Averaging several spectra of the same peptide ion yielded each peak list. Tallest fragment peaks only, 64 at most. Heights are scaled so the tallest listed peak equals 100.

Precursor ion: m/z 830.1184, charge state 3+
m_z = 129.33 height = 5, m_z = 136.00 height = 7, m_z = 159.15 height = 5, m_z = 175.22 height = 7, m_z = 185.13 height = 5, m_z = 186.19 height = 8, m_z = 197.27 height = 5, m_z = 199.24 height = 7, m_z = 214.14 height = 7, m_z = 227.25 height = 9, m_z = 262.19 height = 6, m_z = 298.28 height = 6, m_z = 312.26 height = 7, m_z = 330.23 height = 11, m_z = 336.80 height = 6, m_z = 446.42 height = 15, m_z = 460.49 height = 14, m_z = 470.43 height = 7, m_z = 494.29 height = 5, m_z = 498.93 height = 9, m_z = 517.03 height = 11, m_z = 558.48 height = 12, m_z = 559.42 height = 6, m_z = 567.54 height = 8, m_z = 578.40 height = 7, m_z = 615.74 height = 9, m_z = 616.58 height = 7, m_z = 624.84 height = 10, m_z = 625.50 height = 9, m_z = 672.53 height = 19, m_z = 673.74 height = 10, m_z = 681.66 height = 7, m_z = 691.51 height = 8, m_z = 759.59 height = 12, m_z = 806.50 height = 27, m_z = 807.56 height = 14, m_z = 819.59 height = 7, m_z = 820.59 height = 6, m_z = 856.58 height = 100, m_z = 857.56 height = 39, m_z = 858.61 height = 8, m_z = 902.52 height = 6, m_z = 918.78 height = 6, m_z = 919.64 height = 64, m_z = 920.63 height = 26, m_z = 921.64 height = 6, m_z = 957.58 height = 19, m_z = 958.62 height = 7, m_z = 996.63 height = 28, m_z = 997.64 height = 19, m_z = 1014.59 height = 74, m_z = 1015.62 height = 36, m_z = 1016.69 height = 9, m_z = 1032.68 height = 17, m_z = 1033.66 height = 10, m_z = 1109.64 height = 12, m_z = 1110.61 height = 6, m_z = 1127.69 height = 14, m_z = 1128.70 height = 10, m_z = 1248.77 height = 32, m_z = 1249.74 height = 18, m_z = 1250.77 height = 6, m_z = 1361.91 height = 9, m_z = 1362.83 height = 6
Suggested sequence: NVVHQLDIITDLLGTPSPEAISR
How sure: confident, 99%
Alternative assignments: n/a
Chemical formula: C109H182N30O36
Annotated peaks: 175.22 = y1 | 262.19 = y2 | 446.42 = y4 | 672.53 = y6 | 336.80 = y6 2+ | 759.59 = y7 | 856.58 = y8 | 957.58 = y9 | 1014.59 = y10 | 1127.69 = y11 | 214.14 = b2 | 578.40 = b5 | 691.51 = b6 | 806.50 = b7 | 919.64 = b8 | 460.49 = b8 2+ | 1032.68 = b9 | 517.03 = b9 2+ | 567.54 = b10 2+ | 1248.77 = b11 | 624.84 = b11 2+ | 1361.91 = b12 | 681.66 = b12 2+ | 996.63 = y10-H2O | 197.27 = b2-NH3 | 902.52 = b8-NH3 | 186.19 = a2 | 558.48 = y5-NH3 or b10-H2O 2+ | 807.56 = b7 iso1 | 857.56 = y8 iso1 | 920.63 = b8 iso1 | 958.62 = y9 iso1 | 1015.62 = y10 iso1 | 1033.66 = b9 iso1 | 1128.70 = y11 iso1 | 1249.74 = b11 iso1 | 1362.83 = b12 iso1

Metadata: Sample species: Zea mays. The method of fragmentation was HCD. Fragments were measured at unit resolution, so match them within 0.5 m/z.